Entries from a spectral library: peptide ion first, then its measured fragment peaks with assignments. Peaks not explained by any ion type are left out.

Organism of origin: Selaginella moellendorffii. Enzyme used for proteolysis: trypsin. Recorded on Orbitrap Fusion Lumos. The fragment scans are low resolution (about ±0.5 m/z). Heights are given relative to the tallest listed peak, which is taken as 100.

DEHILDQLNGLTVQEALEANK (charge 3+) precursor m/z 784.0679
<peaks>
1. {461.39, 40} [y4]
2. {568.49, 16} [b10 2+]
3. {574.44, 23} [y5]
4. {625.21, 22} [b11 2+]
5. {645.53, 25} [y6]
6. {675.68, 30} [b12 2+]
7. {716.23, 55} [b13-H2O 2+]
8. {853.88, 33} [b15 2+]
9. {884.59, 54} [y8-H2O]
10. {889.04, 30} [b16 2+]
11. {902.68, 68} [y8]
12. {903.64, 31} [y8 isotope]
13. {928.71, 16} [y17 2+]
14. {945.94, 69} [b17 2+]
15. {964.73, 15} [b8]
16. {1001.76, 67} [y9]
17. {1002.75, 17} [y9 isotope]
18. {1010.43, 63} [b18 2+]
19. {1102.94, 100} [b20 2+]
20. {1248.83, 17} [b11]
</peaks>
Conf.: 0.99

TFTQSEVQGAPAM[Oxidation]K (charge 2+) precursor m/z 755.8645
<peaks>
1. {462.37, 100} [y4]
2. {463.35, 12} [y4 isotope]
3. {533.50, 15} [y5]
4. {590.48, 52} [y6]
5. {632.06, 25} [y12 2+]
6. {746.74, 56} [prec-H2O 2+]
7. {1031.70, 66} [b10-H2O]
8. {1033.70, 29} [y10]
9. {1049.77, 96} [b10]
10. {1050.71, 50} [b10 isotope]
</peaks>
Conf.: 0.98